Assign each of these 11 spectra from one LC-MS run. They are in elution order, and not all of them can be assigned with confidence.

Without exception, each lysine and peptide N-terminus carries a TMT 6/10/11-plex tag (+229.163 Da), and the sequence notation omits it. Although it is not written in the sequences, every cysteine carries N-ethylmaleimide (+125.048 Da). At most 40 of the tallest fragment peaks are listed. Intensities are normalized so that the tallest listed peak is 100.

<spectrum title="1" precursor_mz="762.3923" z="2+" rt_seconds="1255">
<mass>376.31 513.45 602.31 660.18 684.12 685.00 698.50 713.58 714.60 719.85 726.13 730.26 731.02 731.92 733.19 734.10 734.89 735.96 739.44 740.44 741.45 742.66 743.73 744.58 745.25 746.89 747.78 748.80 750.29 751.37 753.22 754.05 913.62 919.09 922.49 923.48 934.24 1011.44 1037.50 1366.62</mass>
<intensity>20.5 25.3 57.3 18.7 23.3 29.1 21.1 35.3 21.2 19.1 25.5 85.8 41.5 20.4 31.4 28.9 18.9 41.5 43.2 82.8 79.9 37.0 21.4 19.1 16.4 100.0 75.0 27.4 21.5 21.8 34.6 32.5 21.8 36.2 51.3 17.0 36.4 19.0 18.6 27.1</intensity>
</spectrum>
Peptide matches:
  QEDMMFHK: very high, 99%
Bonds covered: 6 of 7; Order not shown by the fragments: Q1-E2
Matched peaks:
- y1, 376.31
- y2, 513.45
- b3, 602.31
- y3, 660.18
- b4, 733.19
- parent-H2O 2+, 753.22
- y5, 922.49
- y5 M+1, 923.48
- b6, 1011.44
- y6, 1037.50

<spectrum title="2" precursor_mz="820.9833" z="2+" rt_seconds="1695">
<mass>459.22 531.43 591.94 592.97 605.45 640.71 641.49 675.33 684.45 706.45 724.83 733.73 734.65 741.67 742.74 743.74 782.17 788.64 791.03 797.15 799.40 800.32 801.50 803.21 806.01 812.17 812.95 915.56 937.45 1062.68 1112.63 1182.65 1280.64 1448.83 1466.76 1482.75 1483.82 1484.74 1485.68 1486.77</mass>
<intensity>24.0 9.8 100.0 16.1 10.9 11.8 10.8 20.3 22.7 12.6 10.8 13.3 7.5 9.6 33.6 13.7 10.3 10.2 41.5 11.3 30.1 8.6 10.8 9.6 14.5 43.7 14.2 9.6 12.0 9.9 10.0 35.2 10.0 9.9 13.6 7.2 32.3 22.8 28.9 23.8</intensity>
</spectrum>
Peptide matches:
  NDKVFFASVR: very high, 99%
Bonds covered: 7 of 9; Order not shown by the fragments: N1-D2, K3-V4
Matched peaks:
- b2, 459.22
- y8 2+, 591.94
- b6 2+, 605.45
- b8 2+, 684.45
- a3, 788.64
- b3-NH3, 799.40
- b3-NH3 M+1, 800.32
- parent-H2O 2+, 812.17
- b4, 915.56
- b5, 1062.68
- y8, 1182.65
- b7, 1280.64
- b9-H2O, 1448.83
- b9, 1466.76

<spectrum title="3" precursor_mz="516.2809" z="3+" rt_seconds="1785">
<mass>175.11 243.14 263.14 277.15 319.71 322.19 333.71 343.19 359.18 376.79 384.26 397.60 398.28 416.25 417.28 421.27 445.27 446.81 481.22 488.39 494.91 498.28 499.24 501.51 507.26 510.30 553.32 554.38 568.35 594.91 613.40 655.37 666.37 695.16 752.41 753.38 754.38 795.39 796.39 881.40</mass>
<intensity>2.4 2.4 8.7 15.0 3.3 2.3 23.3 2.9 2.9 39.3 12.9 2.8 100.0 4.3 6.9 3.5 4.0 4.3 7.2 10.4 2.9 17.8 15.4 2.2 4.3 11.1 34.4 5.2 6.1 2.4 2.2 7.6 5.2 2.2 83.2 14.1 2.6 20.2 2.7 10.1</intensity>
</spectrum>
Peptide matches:
  EGHLEPSFVFR: very high, 99%
Bonds covered: 10 of 10; Order not shown by the fragments: none
Matched peaks:
- y1, 175.11
- b3 2+, 277.15
- y2, 322.19
- b4 2+, 333.71
- b1, 359.18
- y6 2+, 376.79
- b5 2+ or b2-H2O, 398.28
- b2, 416.25
- y3, 421.27
- b6 2+, 446.81
- b7-H2O 2+, 481.22
- parent-H2O 3+, 510.30
- b3, 553.32
- b3 M+1, 554.38
- y4, 568.35
- y10 2+, 594.91
- b9 2+, 613.40
- y5, 655.37
- b4, 666.37
- y6, 752.41
- y6 M+1, 753.38
- b5, 795.39
- b5 M+1, 796.39
- y7, 881.40

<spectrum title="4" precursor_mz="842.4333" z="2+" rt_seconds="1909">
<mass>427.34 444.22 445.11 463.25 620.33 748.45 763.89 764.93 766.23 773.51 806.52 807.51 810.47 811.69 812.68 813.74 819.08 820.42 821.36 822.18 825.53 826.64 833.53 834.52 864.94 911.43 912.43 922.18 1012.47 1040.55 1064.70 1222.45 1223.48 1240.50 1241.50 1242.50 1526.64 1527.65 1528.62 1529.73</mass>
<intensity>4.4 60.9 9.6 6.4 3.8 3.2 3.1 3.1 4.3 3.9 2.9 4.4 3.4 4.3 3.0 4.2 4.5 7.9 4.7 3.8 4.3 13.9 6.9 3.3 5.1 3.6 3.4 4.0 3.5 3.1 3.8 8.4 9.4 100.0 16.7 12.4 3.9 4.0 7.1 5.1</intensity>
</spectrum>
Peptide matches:
  NFEQYTLDPATR: high, 90%
Bonds covered: 5 of 11; Order not shown by the fragments: N1-E3, L7-D8, P9-R12
Matched peaks:
- y4-NH3, 427.34
- y4, 444.22
- y4 M+1, 445.11
- a2, 463.25
- b3, 620.33
- b4, 748.45
- y7, 773.51
- parent-H2O 2+, 833.53
- b5, 911.43
- b6, 1012.47
- y9, 1064.70
- b8-H2O, 1222.45
- b8-NH3, 1223.48
- b8, 1240.50
- b8 M+1, 1241.50

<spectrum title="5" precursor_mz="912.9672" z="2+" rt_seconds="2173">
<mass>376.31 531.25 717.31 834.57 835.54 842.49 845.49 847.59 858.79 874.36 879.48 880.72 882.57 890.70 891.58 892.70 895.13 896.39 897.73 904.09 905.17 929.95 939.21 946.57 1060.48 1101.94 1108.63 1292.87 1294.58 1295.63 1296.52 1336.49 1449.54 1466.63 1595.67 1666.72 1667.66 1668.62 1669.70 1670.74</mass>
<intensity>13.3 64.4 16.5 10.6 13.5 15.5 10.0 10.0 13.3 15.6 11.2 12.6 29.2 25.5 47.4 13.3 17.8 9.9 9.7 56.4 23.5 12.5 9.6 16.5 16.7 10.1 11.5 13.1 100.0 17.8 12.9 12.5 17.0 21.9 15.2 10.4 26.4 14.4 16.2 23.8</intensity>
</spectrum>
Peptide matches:
  EGDSFNTQCLK: very high, 99%
Bonds covered: 8 of 10; Order not shown by the fragments: G2-D3, S4-F5
Matched peaks:
- y1, 376.31
- b3, 531.25
- y3, 717.31
- y4, 845.49
- parent-H2O 2+, 904.09
- y5, 946.57
- y6, 1060.48
- y8, 1294.58
- y8 M+1, 1295.63
- b9, 1336.49
- b10, 1449.54
- y10, 1466.63

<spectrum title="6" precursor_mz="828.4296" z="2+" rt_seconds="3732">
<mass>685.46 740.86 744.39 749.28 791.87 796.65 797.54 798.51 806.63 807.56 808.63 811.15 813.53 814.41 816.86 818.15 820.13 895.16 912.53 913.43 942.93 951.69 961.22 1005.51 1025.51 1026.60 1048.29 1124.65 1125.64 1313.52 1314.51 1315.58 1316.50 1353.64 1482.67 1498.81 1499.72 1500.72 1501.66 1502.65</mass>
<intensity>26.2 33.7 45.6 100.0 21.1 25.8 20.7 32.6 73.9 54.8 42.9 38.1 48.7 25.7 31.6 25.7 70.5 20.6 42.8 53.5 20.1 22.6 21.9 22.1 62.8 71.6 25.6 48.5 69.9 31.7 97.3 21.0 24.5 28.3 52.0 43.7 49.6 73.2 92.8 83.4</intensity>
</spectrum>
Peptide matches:
  ICNQVLVCER: very high, 99%
Bonds covered: 6 of 9; Order not shown by the fragments: C2-N3, C8-R10
Matched peaks:
- b3, 685.46
- y5, 744.39
- b4, 813.53
- b4 M+1, 814.41
- b5, 912.53
- b6, 1025.51
- b7, 1124.65
- y9, 1313.52

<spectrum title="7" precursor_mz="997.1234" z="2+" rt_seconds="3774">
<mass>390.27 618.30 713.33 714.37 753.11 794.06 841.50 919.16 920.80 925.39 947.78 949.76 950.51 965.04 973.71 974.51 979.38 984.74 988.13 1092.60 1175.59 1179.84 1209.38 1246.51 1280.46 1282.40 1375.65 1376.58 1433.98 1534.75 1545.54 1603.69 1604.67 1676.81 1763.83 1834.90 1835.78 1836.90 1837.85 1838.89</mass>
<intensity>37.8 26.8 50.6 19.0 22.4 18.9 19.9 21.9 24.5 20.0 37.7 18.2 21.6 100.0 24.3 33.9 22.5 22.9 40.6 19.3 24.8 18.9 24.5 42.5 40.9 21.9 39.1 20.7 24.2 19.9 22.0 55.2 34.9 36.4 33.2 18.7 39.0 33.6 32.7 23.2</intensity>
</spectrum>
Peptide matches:
  SKEQLFLEALK: high, 90%
Bonds covered: 4 of 10; Order not shown by the fragments: K2-L5, F6-E8, L10-K11
Matched peaks:
- b9 2+, 753.11
- y6, 949.76
- parent-H2O 2+, 988.13
- b8, 1433.98
- y10, 1676.81

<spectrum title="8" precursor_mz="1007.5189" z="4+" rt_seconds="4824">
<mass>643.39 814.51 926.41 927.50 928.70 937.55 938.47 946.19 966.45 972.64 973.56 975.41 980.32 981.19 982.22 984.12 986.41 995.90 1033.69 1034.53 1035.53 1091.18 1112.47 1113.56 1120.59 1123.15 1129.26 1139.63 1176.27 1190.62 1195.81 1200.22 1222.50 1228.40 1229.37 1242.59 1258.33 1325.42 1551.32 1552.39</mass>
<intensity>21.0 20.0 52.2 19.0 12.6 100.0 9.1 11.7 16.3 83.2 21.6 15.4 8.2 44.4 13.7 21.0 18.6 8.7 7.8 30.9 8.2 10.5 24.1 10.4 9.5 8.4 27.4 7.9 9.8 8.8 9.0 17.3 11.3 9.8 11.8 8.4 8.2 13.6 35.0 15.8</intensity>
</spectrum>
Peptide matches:
  SATVKPGTVGAAEFVSPCETGDNIGEPSVLEEPR: low, 60%
Matched peaks:
- y5, 643.39
- b13 2+, 814.51
- y8, 926.41
- b15 2+, 937.55
- b16 2+, 981.19
- y18 2+, 1033.69
- y10, 1112.47
- y10 M+1, 1113.56
- b26 2+, 1551.32

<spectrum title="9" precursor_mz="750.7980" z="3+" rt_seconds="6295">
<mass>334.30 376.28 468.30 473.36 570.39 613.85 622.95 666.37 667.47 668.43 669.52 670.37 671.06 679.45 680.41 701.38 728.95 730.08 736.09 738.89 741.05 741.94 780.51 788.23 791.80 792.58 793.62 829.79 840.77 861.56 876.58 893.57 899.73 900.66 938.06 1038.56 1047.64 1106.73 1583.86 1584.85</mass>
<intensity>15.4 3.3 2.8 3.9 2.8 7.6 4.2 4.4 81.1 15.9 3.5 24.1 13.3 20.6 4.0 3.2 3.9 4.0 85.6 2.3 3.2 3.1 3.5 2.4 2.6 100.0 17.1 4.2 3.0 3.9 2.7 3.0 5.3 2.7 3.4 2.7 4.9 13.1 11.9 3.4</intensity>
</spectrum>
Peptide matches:
  LLLTSQEETILLPPPK: high, 90%
Bonds covered: 7 of 15; Order not shown by the fragments: L1-T9
Matched peaks:
- y4 2+, 334.30
- y1, 376.28
- y2, 473.36
- y3, 570.39
- b9-H2O 2+, 613.85
- b9 2+, 622.95
- y4, 667.47
- y4 M+1, 668.43
- b4 or b10-H2O 2+, 670.37
- b10 2+, 679.45
- b11 2+, 736.09
- y5, 780.51
- b12 2+, 792.58
- y6-NH3, 876.58
- y6, 893.57
- b15 2+, 938.06
- b12, 1583.86
- b12 M+1, 1584.85

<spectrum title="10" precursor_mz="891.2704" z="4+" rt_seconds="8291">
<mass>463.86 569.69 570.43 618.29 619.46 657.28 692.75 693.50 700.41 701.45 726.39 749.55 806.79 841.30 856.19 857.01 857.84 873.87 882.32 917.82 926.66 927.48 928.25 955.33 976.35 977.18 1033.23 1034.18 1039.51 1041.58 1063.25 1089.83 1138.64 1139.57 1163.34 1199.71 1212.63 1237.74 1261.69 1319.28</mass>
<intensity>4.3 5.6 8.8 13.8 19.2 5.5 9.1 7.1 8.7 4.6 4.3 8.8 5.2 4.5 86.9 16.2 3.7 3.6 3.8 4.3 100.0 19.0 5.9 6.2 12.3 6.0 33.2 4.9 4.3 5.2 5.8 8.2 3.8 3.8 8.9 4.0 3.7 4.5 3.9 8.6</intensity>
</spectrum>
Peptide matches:
  NLISPDLGVVFLNVPENLKDPEPNIK: high, 90%
Bonds covered: 12 of 25; Order not shown by the fragments: N1-I3, P5-G8, P15-K19, P21-E22, P23-K26
Matched peaks:
- y6 2+, 463.86
- b3, 570.43
- b10 2+, 619.46
- b4, 657.28
- y4, 700.41
- y4 M+1, 701.45
- b12 2+, 749.55
- b14 2+, 856.19
- y6, 926.66
- y6 M+1, 927.48
- y13 2+, 976.35
- y14 2+, 1033.23
- b8, 1039.51
- y7, 1041.58
- y15 2+, 1089.83
- b9, 1138.64
- y16 2+, 1163.34
- y17 2+, 1212.63
- b10, 1237.74

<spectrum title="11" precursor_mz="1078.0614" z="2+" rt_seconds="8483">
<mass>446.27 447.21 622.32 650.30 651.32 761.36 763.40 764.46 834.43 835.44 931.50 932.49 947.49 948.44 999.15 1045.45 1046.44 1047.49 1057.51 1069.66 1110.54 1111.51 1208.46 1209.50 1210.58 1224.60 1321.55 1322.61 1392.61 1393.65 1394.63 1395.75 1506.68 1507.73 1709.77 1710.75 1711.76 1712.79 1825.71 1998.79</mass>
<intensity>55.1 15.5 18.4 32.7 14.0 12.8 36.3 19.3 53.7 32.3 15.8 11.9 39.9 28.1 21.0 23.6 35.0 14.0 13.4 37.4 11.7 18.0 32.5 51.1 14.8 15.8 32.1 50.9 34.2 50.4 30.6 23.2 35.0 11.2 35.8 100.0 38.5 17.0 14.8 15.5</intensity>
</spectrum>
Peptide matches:
  TDGFLALYNGLSASLCR: very high, 99%
Bonds covered: 8 of 16; Order not shown by the fragments: T1-D2, G3-F4, G10-L11, S12-R17
Matched peaks:
- b2, 446.27
- b2 M+1, 447.21
- a4, 622.32
- b4, 650.30
- b4 M+1, 651.32
- y6, 761.36
- b5, 763.40
- b5 M+1, 764.46
- b6, 834.43
- b6 M+1, 835.44
- y8, 931.50
- y8 M+1, 932.49
- b7, 947.49
- b7 M+1, 948.44
- y9, 1045.45
- b8, 1110.54
- y10, 1208.46
- b9, 1224.60
- y11, 1321.55
- y12, 1392.61
- y15, 1709.77

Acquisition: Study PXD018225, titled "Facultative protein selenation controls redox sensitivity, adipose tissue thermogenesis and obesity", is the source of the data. Derived from Mus musculus. Tissue homogenized with TCEP and iodoacetamide or NEM alkylation, LysC/trypsin digestion, C18 SPE; nanoLC C18 180 min gradient, data-dependent MS/MS on Orbitrap (Fusion/Velos), some experiments with TMT SPS-MS3 quantitation. Digest: trypsin. For these measurements the instrument was LTQ Orbitrap Velos and fragmentation was done by CID. MS2 resolution: low (0.5 m/z tolerance).